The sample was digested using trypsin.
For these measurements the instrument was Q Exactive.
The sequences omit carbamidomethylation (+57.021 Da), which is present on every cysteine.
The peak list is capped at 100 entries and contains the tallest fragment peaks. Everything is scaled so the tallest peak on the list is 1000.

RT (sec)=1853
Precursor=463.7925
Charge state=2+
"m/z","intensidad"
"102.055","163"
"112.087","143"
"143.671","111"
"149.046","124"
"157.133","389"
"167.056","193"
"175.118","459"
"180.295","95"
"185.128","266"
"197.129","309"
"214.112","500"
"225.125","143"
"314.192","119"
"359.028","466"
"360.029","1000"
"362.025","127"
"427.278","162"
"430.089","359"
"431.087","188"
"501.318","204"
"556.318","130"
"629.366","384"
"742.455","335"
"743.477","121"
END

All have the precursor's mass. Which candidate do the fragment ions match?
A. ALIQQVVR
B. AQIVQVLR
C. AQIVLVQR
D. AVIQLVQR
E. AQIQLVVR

ALIQQVVR, candidate A.

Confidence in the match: 99%
Fragment matches:
mz,ion
175.118,y1
501.318,y4
629.366,y5
742.455,y6
185.128,b2
157.133,a2
112.087,Imm-R-NH3